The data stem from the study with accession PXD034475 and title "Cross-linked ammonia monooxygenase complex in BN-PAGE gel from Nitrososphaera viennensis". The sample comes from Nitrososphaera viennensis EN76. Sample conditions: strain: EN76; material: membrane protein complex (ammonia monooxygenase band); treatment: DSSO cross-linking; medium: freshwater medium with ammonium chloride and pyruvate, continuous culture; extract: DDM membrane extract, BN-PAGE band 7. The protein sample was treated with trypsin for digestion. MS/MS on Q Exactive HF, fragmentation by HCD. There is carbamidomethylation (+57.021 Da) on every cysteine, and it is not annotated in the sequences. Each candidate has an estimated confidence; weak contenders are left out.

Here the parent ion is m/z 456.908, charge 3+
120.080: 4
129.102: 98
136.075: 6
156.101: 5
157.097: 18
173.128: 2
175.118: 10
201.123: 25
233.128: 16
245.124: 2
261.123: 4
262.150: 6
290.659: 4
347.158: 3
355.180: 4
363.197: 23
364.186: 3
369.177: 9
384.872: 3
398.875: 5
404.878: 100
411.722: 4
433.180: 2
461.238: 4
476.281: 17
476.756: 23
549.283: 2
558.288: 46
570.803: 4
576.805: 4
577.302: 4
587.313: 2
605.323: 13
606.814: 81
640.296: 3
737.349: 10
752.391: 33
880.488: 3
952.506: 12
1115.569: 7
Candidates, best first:
  GVPYK[+72.0211]FEITSR	more likely than not, 75%
Precursor neutral mass: 1367.702 Da
Fragment assignments: {"175.12": "y(1)", "262.15": "y(2)", "363.20": "y(3)", "476.28": "y(4)", "605.32": "y(5)", "752.39": "y(6)", "952.51": "y(7)", "476.76": "y(7)^2", "1115.57": "y(8)", "558.29": "y(8)^2", "606.81": "y(9)^2", "404.88": "y(9)^3", "157.10": "b(2)", "245.12": "y(2)-NH3", "587.31": "y(5)-H2O", "549.28": "y(8)-H2O^2", "129.10": "a(2)", "233.13": "internal PY-CO", "261.12": "internal PY", "364.19": "internal YK[+72.0211]", "461.24": "internal PYK[+72.0211]", "640.30": "internal YK[+72.0211]FE", "737.35": "internal PYK[+72.0211]FE", "120.08": "imm F", "136.08": "imm Y"}